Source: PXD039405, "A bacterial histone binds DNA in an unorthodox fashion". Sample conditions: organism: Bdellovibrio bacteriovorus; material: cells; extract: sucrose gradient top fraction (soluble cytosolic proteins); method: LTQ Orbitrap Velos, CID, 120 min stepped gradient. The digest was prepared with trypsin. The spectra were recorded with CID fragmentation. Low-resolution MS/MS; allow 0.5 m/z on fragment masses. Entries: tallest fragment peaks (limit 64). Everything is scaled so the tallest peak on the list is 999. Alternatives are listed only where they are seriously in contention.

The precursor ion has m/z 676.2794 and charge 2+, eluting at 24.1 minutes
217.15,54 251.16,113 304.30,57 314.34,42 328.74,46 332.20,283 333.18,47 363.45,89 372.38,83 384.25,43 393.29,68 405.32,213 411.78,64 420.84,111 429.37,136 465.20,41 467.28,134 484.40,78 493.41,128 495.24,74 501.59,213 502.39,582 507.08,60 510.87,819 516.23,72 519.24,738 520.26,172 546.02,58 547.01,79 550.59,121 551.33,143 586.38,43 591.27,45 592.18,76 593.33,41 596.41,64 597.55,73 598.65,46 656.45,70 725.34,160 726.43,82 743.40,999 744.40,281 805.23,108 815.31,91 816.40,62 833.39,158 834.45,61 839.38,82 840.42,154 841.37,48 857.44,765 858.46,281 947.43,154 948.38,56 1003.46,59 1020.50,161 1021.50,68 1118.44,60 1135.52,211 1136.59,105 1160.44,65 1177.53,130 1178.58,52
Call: SEDYNSHNTER
P(correct): 99%
Modified residues: none
Elemental formula: C53H78N18O24
Theoretical neutral mass: 1350.5436 Da
Bonds covered: 8 of 10
Source protein: UDP-glucose 4-epimerase (AZI87_17250, A0A162FTU7)
Taxon: Bdellovibrio bacteriovorus
Residues the ladder does not order: S1-E2, T9-E10
Fragment annotation:
ion	m/z
b2	217.15
y5^2	328.74
b3	332.20
y6-H2O^2	363.45
y6^2	372.38
y3	405.32
y7^2	429.37
a4	467.28
b4	495.24
y8^2	510.87
y4	519.24
y4 isotope	520.26
b5-H2O	591.27
b5-NH3	592.18
y5	656.45
y6-H2O	725.34
y6-H2O isotope	726.43
y6	743.40
y6 isotope	744.40
b7-H2O	815.31
b7	833.39
b7 isotope	834.45
y7-H2O	839.38
y7-NH3	840.42
y7-NH3 isotope	841.37
y7	857.44
y7 isotope	858.46
b8	947.43
b8 isotope	948.38
y8-NH3	1003.46
y8	1020.50
y8 isotope	1021.50
y9-NH3	1118.44
y9	1135.52
y9 isotope	1136.59
b10-NH3	1160.44
b10	1177.53
b10 isotope	1178.58